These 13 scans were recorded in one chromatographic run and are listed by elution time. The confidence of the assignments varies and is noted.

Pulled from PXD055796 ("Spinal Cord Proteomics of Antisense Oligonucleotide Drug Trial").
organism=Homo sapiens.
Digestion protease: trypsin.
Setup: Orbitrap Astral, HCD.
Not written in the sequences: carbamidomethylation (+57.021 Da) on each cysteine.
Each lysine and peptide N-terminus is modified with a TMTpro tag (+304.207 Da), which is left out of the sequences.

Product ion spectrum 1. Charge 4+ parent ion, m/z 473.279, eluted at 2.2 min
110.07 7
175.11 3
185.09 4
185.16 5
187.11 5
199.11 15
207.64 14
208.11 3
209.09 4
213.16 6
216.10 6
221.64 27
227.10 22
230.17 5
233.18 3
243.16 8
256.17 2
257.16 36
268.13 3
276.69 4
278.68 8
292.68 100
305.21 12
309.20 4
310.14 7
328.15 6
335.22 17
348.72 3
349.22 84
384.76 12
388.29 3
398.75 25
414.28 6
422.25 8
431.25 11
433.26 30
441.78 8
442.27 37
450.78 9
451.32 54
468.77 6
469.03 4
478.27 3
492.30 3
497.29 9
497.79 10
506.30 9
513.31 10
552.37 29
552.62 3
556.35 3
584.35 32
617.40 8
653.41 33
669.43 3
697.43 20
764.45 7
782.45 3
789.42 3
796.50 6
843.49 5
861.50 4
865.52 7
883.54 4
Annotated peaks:
110.07  H immonium
185.16  internal LV-CO
187.11  internal VS
199.11  internal PE-CO
209.09  internal PE-H2O
213.16  internal LV
216.10  internal SQ
221.64  b_1²⁺
227.10  internal PE
256.17  internal AAL
257.16  b_2²⁺
276.69  y_2²⁺
292.68  b_3²⁺
305.21  tag ion
310.14  internal PET-H2O
328.15  internal PET
349.22  b_4²⁺
398.75  b_5²⁺
414.28  a_1
431.25  y_5-H2O²⁺
433.26  b_6-H2O²⁺
442.27  b_1
451.32  y_1
468.77  parent-H2O⁴⁺
469.03  parent-NH3⁴⁺
497.29  b_7-H2O²⁺
497.79  b_7-H2O²⁺+i
506.30  b_7²⁺
513.31  b_2
552.37  y_2
556.35  a_3
584.35  b_3
653.41  y_3
669.43  a_4
697.43  b_4
764.45  y_4-H2O
782.45  y_4
796.50  b_5
861.50  y_5-H2O
865.52  b_6-H2O
883.54  b_6
Best hit: HAALVSQPETTK (confidence 99%)
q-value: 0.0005; Source protein: Microtubule-associated protein 2 (MAP2, P11137); Residues whose order the peaks leave open: none

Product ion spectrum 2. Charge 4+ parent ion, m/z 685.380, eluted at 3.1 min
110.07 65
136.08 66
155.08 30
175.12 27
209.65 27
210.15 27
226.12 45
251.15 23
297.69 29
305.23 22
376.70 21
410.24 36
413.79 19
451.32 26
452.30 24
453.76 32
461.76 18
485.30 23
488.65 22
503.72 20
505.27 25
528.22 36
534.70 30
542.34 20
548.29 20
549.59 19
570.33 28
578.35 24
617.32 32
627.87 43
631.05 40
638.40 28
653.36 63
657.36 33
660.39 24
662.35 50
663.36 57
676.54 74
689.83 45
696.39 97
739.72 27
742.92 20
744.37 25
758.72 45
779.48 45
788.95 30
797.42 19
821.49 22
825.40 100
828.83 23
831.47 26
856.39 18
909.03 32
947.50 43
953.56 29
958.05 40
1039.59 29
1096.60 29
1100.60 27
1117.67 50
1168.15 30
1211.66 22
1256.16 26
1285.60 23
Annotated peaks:
110.07  H immonium
136.08  Y immonium
175.12  y_1
226.12  internal PGA
410.24  internal PGAIA
548.29  b_2
627.87  y_8²⁺
662.35  b_3
696.39  y_9²⁺
825.40  b_4
909.03  y_14²⁺
1117.67  y_7
Best hit: DQNYPGAIAIHHPNVAEKR (confidence 90%)
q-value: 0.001; Source protein: Protease 1 (P15636); Residues whose order the peaks leave open: D1-Q2, G6-I10, P13-K18

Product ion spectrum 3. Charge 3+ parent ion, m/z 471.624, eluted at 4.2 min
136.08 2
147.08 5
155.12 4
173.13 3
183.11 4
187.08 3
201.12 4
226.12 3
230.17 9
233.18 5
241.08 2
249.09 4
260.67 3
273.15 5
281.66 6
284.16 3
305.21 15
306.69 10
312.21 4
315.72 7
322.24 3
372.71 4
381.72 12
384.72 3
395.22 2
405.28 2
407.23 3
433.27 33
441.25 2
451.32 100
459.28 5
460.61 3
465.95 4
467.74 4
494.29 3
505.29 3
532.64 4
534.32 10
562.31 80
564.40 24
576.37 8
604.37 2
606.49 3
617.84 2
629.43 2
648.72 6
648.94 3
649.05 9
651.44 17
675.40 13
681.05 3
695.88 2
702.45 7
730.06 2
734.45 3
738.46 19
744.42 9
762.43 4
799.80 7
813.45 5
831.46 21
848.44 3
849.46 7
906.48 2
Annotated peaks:
173.13  internal IS-CO
183.11  internal IS-H2O
201.12  internal IS
305.21  tag ion
405.28  a_1
433.27  b_1
451.32  y_1
534.32  a_2
562.31  b_2
564.40  y_2
651.44  y_3
675.40  b_3
738.46  y_4
744.42  b_4-H2O
762.43  b_4
831.46  b_5-H2O
849.46  b_5
Best hit: QEISSLK (confidence 50%); alternatively QELSSLK (confidence 50%)

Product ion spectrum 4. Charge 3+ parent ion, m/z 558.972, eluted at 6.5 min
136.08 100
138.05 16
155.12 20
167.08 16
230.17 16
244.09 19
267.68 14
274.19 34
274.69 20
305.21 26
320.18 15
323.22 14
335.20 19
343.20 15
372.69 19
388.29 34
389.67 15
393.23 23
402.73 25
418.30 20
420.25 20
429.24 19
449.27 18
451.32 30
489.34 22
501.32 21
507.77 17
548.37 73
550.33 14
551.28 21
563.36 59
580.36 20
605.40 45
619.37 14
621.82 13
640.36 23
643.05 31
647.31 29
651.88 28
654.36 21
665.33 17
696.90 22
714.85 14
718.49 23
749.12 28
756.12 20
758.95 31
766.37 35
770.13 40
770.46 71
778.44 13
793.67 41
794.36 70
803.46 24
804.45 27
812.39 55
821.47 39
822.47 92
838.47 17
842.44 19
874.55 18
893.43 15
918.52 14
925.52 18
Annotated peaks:
305.21  tag ion
335.20  y_3²⁺
420.25  b_1
451.32  y_1
551.28  b_2
605.40  y_3-CH4SO
647.31  b_3-H2O
665.33  b_3
766.37  a_4
794.36  b_4
893.43  b_5
Best hit: DMNEVLAM[+15.9949]K (confidence 90%)
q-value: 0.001; Source protein: Ankyrin repeat and MYND domain-containing protein 2 (ANKMY2, Q8IV38); Residues whose order the peaks leave open: A7-M8

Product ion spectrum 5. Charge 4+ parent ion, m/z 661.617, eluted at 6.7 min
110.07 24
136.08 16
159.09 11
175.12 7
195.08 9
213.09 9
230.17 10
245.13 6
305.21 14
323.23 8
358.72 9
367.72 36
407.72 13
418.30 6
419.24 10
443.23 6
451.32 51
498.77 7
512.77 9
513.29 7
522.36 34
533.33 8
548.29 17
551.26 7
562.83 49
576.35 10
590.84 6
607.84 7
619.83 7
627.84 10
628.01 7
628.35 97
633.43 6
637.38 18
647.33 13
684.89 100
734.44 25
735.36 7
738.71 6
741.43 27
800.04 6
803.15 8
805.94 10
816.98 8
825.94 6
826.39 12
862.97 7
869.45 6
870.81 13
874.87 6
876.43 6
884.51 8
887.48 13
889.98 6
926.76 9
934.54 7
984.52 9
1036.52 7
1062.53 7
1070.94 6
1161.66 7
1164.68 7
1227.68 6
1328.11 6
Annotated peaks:
110.07  H immonium
213.09  internal PD
245.13  internal ML
305.21  tag ion
358.72  y_4-H2O²⁺
367.72  y_4²⁺
419.24  b_8³⁺
451.32  y_1
513.29  b_6²⁺
522.36  y_2
562.83  b_7²⁺
619.83  b_8-NH3²⁺
628.35  b_8²⁺
637.38  y_3
684.89  b_9²⁺
734.44  y_4
741.43  b_10²⁺
805.94  b_11²⁺
825.94  b_12-NH3²⁺
862.97  b_13²⁺
889.98  b_14-NH3²⁺
Best hit: NRHEIAVMLLEGGANPDAK (confidence 99%)
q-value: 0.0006; Source protein: 26S proteasome non-ATPase regulatory subunit 10 (PSMD10, O75832); Residues whose order the peaks leave open: N1-A6, A14-N15

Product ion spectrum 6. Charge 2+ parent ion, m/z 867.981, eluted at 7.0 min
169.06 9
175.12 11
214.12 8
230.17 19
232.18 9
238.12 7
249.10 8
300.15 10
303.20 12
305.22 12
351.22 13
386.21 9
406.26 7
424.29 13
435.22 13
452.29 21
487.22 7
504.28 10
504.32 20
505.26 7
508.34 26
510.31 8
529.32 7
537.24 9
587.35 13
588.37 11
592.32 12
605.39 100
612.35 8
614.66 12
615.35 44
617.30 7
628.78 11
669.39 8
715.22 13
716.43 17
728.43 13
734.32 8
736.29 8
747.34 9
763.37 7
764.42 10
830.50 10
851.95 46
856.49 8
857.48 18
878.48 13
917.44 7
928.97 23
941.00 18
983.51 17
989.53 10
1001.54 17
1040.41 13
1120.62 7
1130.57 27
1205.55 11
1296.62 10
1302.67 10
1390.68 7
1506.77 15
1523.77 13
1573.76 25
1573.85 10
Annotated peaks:
300.15  internal IEG
305.22  tag ion
424.29  a_1
452.29  b_1
504.28  y_7²⁺
508.34  y_2
587.35  a_2
588.37  y_3-NH3
605.39  y_3
615.35  b_2
716.43  y_4-H2O
728.43  b_3
857.48  b_4
878.48  y_6
983.51  b_6-H2O
989.53  y_7-H2O
1001.54  b_6
1120.62  y_8
1130.57  b_7
Best hit: FYIEGSEPGK (confidence 99%)
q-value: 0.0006; Source protein: Mitochondrial import inner membrane translocase subunit Tim21 (TIMM21, Q9BVV7); Residues whose order the peaks leave open: G5-S6, G9-K10

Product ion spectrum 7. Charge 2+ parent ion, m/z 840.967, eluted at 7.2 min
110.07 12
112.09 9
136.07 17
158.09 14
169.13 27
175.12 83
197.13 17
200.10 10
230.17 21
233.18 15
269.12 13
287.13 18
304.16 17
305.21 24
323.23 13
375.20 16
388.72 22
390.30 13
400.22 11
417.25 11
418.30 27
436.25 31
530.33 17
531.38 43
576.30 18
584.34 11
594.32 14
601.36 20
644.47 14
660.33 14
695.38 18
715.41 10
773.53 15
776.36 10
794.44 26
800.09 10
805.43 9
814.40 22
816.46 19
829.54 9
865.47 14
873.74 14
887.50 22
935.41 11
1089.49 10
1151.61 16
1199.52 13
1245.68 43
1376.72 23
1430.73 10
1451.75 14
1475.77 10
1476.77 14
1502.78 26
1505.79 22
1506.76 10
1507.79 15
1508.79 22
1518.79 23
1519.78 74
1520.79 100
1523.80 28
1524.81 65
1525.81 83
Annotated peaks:
112.09  R-NH3 immonium
158.09  y_1-NH3
175.12  y_1
287.13  y_2-NH3
304.16  y_2
305.21  tag ion
400.22  y_3-NH3
417.25  y_3
436.25  b_1
530.33  y_4
576.30  b_3-H2O
584.34  y_5-NH3
594.32  b_3
601.36  y_5
695.38  b_4
715.41  y_6
794.44  b_5
816.46  y_7
865.47  b_6
887.50  y_8
1151.61  b_9
1245.68  y_12
Best hit: MGTTVATNALLER (confidence 99%)
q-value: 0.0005; Source protein: 5-oxoprolinase (OPLAH, O14841); Residues whose order the peaks leave open: G2-T3

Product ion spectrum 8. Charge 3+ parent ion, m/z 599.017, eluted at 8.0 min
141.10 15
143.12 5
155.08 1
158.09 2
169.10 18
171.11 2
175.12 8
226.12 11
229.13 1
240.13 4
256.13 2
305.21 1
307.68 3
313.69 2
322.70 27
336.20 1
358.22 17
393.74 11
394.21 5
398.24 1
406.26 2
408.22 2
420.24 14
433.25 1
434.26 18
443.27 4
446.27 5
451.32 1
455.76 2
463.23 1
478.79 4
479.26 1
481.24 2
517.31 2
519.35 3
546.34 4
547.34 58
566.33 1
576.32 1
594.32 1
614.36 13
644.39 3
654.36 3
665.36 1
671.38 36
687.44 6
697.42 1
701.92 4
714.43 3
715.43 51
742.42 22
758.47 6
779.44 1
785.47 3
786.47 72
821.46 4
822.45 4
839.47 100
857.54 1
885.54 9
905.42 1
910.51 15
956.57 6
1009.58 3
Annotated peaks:
141.10  internal PA-CO
143.12  internal AV-CO
155.08  internal GP
158.09  y_1-NH3
169.10  internal PA
171.11  internal AV
175.12  y_1
226.12  internal PAG
229.13  y_2-NH3
240.13  internal PAA
256.13  internal PAS
305.21  tag ion
307.68  y_6²⁺
336.20  y_7²⁺
394.21  internal PAGPA
406.26  a_1
420.24  y_9²⁺
434.26  b_1
446.27  y_4
455.76  y_10²⁺
481.24  internal PAGPAS
517.31  y_5
519.35  a_2
547.34  b_2
614.36  y_6
644.39  b_3
654.36  y_7-NH3
671.38  y_7
687.44  a_4
697.42  b_4-H2O
715.43  b_4
742.42  y_8
758.47  a_5
786.47  b_5
821.46  y_9-H2O
822.45  y_9-NH3
839.47  y_9
857.54  a_6
885.54  b_6
910.51  y_10
956.57  b_7
1009.58  y_11
Best hit: ELPAAVAPAGPASLAR (confidence 99%)
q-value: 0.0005; Source protein: 6-phosphogluconolactonase (PGLS, O95336); Residues whose order the peaks leave open: S13-A15

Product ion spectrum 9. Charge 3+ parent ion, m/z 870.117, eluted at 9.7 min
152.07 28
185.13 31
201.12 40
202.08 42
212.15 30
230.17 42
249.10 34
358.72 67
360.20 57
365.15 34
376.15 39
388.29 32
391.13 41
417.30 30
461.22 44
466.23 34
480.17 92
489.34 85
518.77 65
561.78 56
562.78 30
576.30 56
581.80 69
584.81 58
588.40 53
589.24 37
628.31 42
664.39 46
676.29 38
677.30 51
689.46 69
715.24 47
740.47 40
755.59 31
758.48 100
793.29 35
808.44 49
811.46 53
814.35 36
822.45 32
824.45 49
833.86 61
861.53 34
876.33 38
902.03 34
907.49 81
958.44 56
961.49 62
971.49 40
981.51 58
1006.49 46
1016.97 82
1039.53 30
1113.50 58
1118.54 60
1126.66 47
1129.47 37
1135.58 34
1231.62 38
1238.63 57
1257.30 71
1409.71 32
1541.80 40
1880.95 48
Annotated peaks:
489.34  b_2
588.40  b_3
689.46  b_4
758.48  b_5-H2O
824.45  y_5
907.49  y_6-CH4SO
971.49  y_6
Best hit: LAVTSYNDIQDLM[+15.9949]DSGNK (confidence 90%)
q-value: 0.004; Source protein: Kinesin-like protein KIF1A (KIF1A, Q12756); Residues whose order the peaks leave open: L1-A2, S5-L12, D14-K18

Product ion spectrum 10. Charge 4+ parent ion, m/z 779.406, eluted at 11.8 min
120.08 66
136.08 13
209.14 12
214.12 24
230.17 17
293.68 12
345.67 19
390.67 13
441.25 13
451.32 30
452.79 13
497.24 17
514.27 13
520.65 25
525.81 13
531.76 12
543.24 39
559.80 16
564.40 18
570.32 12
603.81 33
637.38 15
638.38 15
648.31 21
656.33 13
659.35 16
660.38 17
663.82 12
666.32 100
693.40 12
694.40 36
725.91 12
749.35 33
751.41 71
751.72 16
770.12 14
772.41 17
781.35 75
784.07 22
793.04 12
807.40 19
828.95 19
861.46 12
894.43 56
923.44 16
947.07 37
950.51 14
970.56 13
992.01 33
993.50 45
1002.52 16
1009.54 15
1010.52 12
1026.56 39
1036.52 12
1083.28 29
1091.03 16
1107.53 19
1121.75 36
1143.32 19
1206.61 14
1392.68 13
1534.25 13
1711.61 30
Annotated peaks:
120.08  F immonium
451.32  y_1
543.24  internal PTSGAE
570.32  y_9²⁺
637.38  y_3
694.40  y_4
781.35  b_5
894.43  b_6
993.50  b_7
1009.54  y_8-NH3
1026.56  y_8
1107.53  b_8
1206.61  b_9
Best hit: GSDCGIVNVNIPTSGAEIGGAFGGEK (confidence 90%)
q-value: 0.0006; Source protein: Alpha-aminoadipic semialdehyde dehydrogenase (ALDH7A1, P49419); Residues whose order the peaks leave open: G1-G5, N10-E17, G19-F22, G24-E25

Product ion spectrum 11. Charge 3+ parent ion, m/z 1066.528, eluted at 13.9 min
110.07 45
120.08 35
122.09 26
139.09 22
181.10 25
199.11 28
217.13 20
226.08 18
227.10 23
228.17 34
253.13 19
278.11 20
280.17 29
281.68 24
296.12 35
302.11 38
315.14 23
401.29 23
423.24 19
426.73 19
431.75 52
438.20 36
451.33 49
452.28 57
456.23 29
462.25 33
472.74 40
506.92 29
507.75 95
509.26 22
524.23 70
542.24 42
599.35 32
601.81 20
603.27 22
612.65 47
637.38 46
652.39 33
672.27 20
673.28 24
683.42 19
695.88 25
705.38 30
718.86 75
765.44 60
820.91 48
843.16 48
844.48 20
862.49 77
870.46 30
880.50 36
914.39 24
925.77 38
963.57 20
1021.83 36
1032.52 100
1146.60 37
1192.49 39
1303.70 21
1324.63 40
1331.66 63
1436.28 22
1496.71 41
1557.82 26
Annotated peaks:
120.08  F immonium
281.68  y_2-H2O²⁺
423.24  y_5-NH3²⁺
431.75  y_5²⁺
451.33  y_1
452.28  b_1
542.24  internal PESID
599.35  b_2
637.38  y_3
765.44  y_4
820.91  y_11²⁺
844.48  y_5-H2O
862.49  y_5
1032.52  b_6
1331.66  b_9
Best hit: FFTCTAIGEPESIDWYNPQGEK (confidence 90%)
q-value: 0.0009; Source protein: Neural cell adhesion molecule 2 (NCAM2, O15394); Residues whose order the peaks leave open: T3-A6, I7-E9, P10-E11, S12-N17, G20-E21

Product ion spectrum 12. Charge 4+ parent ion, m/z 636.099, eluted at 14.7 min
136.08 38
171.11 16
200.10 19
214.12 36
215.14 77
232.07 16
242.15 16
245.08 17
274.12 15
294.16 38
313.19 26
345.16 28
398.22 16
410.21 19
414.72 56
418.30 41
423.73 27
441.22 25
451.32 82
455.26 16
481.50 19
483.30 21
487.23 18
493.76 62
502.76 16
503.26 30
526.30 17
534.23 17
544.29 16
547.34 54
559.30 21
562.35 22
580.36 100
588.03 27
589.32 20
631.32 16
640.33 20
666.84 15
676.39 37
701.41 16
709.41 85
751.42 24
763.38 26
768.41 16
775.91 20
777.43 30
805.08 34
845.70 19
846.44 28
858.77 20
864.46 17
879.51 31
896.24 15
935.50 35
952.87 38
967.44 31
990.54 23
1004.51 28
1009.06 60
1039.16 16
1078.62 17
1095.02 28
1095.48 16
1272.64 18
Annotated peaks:
214.12  internal AAA
313.19  internal ALQ
345.16  internal ACL
418.30  b_1
451.32  y_1
547.34  b_2
562.35  y_2-H2O
580.36  y_2
676.39  b_3
709.41  y_3
777.43  b_4
846.44  b_5-H2O
864.46  b_5
879.51  y_5
935.50  b_6
990.54  y_6-NH3
Best hit: LEETSACLAAALQAVEEK (confidence 99%)
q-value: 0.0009; Source protein: Caskin-1 (CASKIN1, Q8WXD9); Residues whose order the peaks leave open: C7-Q13, A14-V15

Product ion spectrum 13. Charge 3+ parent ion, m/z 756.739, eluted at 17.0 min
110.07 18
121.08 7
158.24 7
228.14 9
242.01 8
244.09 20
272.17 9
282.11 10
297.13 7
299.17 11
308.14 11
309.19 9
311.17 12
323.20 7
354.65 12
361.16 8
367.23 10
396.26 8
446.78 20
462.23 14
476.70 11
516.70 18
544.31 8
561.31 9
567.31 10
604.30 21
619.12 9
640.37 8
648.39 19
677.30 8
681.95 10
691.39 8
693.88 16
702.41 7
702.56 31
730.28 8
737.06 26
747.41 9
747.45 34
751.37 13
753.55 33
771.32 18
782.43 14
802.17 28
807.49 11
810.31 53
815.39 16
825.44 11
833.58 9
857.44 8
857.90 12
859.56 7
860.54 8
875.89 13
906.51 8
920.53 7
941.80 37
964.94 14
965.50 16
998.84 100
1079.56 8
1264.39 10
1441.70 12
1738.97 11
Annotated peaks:
604.30  y_5
648.39  b_3
747.45  b_4
751.37  y_6
860.54  b_5
965.50  y_8
1079.56  y_9
Best hit: LTEVLEEANTLFNEVSR (confidence 90%)
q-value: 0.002; Source protein: Non-structural maintenance of chromosomes element 4 homolog A (NSMCE4A, Q9NXX6); Residues whose order the peaks leave open: L1-E3, E6-A8, T10-L11, N13-R17